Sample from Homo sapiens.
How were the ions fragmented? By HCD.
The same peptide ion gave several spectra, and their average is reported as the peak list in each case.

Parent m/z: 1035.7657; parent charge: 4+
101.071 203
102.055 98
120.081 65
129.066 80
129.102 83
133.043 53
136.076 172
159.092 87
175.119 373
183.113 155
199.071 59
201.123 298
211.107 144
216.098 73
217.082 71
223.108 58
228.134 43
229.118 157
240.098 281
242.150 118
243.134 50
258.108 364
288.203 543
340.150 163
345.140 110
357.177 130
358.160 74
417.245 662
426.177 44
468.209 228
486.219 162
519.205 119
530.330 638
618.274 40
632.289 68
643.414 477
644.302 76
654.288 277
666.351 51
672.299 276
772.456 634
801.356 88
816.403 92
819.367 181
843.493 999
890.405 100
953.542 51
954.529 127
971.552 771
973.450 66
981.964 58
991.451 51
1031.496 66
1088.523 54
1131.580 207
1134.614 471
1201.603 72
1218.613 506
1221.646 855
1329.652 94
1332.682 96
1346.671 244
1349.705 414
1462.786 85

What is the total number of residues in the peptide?
It contains 35 residues.

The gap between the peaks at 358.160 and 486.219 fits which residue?
The interval measures 128.059 and matches glutamine (Q), residue mass 128.059.

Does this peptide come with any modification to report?
No modifications to list.

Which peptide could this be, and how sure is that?
EVEQWFATQTEELNKQVVSSSEQLQSYQAEIIELR
How sure: almost certain, 99%

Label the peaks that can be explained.
- 175.119: y1
- 288.203: y2
- 417.245: y3
- 530.330: y4
- 643.414: y5
- 772.456: y6
- 843.493: y7
- 971.552: y8
- 1134.614: y9
- 1221.646: y10
- 1349.705: y11
- 1462.786: y12
- 229.118: b2
- 358.160: b3
- 486.219: b4
- 672.299: b5
- 819.367: b6
- 890.405: b7
- 991.451: b8
- 953.542: y8-18
- 954.529: y8-17
- 1332.682: y11-17
- 666.351: y11-18^2
- 211.107: b2-18
- 340.150: b3-18
- 468.209: b4-18
- 654.288: b5-18
- 801.356: b6-18
- 102.055: a1
- 201.123: a2
- 644.302: a5
- 199.071: internal SE-18
- 216.098: internal QS
- 217.082: internal SE
- 228.134: internal LN
- 240.098: internal EQ-18
- 242.150: internal QL
- 243.134: internal EL
- 258.108: internal EQ
- 345.140: internal SEQ
- 357.177: internal VEQ
- 101.071: immonium Q
- 120.081: immonium F
- 136.076: immonium Y
- 159.092: immonium W

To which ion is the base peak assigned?
That peak, m/z 843.493, is y7: the last 7 residues (AEIIELR), charge 1+.

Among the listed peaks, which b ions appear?
b2, b3, b4, b5, b6, b7 and b8.

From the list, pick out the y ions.
y1, y2, y3, y4, y5, y6, y7, y8, y9, y10, y11 and y12.

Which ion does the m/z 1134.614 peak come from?
The ion y9 gives the peak at m/z 1134.614; it corresponds to the last 9 residues (YQAEIIELR), charge 1+.